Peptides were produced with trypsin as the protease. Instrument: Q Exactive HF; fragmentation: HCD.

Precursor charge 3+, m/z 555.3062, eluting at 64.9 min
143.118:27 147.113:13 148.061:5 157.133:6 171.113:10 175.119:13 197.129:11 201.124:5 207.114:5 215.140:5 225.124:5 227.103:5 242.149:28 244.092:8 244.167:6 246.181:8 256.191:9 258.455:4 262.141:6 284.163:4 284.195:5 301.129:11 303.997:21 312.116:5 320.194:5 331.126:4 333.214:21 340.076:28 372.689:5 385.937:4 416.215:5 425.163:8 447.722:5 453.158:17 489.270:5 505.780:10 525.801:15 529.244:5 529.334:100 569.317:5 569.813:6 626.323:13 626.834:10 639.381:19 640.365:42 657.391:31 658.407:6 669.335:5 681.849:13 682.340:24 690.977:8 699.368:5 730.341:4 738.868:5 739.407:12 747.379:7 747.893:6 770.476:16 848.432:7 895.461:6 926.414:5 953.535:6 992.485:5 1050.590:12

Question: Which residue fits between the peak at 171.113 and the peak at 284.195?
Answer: The observed gap, 113.082, agrees with the residue mass of leucine or isoleucine (L/I), 113.084.

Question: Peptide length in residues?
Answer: It contains 15 residues.

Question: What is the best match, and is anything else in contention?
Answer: GLIQDSPTILHQVDK
P(correct): 99%
Competing matches: none

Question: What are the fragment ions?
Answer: y1 +K at 147.113; y2 +D at 262.141; y4 +QV at 489.270; y5 +H at 626.323; y6 +L at 739.407; y8 +TI at 953.535; y9 +P at 1050.590; y9(2+) at 525.801; y10(2+) +S at 569.317; y11(2+) +D at 626.834; b2 +GL at 171.113; b3 +I at 284.195; y12-H2O(2+) at 681.849; y12-NH3(2+) at 682.340; a2 at 143.118; int(QDS) at 331.126